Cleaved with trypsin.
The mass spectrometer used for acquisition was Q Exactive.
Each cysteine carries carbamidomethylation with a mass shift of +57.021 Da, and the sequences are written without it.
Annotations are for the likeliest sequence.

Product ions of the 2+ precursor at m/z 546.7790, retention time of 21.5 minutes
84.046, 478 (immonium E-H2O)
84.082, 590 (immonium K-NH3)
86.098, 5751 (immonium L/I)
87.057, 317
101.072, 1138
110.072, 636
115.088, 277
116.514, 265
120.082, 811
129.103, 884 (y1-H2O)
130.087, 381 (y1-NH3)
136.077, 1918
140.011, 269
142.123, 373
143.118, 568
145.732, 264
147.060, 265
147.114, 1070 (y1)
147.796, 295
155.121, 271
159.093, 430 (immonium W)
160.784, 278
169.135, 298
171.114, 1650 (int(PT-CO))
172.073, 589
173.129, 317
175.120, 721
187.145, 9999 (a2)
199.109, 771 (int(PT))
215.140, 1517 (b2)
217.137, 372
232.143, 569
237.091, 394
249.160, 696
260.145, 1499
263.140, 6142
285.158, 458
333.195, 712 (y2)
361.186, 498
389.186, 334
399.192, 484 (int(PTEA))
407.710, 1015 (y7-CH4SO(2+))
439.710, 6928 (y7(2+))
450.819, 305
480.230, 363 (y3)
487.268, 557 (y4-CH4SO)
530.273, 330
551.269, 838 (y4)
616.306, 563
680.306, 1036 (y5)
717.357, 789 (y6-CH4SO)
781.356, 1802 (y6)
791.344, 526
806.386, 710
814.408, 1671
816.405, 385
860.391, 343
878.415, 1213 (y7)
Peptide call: TLPTEAM(ox)WK, 99%
Elemental formula: C49H77N11O15S
Precursor error: +10.3 ppm
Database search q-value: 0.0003
Precursor neutral mass: 1091.543 Da